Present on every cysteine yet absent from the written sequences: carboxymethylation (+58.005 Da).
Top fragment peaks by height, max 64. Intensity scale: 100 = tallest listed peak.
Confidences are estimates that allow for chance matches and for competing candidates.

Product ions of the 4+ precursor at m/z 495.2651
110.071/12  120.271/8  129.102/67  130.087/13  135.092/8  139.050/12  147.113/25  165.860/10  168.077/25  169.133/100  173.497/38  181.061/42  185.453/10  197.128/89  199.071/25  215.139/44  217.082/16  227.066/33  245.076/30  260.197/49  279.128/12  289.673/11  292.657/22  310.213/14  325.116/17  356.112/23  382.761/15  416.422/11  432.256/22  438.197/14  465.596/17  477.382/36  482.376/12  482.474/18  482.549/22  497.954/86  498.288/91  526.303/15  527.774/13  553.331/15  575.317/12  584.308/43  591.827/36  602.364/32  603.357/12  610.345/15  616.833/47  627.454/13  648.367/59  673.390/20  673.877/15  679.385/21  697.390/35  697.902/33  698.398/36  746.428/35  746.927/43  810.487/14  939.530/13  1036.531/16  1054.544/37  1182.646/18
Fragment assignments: none
Sequence: unidentified

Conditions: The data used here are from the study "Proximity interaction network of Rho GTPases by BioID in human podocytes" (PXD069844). This one is from Homo sapiens. Conditions of this sample: material: immortalized podocytes, streptavidin pulldown. Peptides were generated by digestion with trypsin. What were the spectra measured on? Orbitrap Fusion.